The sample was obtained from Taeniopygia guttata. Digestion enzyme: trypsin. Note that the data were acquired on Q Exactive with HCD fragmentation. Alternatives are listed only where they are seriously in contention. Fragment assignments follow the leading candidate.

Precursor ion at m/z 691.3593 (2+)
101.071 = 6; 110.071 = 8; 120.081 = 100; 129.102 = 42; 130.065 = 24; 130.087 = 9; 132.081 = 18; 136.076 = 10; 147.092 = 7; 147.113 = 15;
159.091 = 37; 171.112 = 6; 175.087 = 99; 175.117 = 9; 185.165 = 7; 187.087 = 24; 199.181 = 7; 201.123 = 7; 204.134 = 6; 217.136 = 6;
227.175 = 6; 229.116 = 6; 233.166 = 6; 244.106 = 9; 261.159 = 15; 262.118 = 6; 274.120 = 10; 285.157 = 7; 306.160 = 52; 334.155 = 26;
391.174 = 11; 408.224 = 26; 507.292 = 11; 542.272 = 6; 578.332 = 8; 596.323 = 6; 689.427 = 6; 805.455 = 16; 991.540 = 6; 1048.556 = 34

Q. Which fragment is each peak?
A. y1+ +K = 147.113 | y3+ +FN = 408.224 | y4+ +V = 507.292 | y5+ +A = 578.332 | y7+ +LN = 805.455 | y8+ +W = 991.540 | y9+ +G = 1048.556 | b2+ +FW = 334.155 | b3+ +G = 391.174 | y1-H2O+ = 129.102 | y1-NH3+ = 130.087 | a2+ = 306.160 | int(AV) = 171.112 | int(WG) = 244.106 | int(FN) = 262.118 | int(NAV) = 285.157 | imm(F) = 120.081 | imm(W) = 159.091

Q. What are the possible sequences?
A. FWGWLNAVFNK (prob. 0.99)

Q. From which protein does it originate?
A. Distal membrane arm assembly component 2 like (DMAC2L, H0ZSH6), residues 21 to 31.

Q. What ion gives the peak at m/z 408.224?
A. The peak at m/z 408.224 belongs to y3+, i.e. the last 3 residues (FNK), charge 1+.

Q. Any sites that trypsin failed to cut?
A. No missed sites.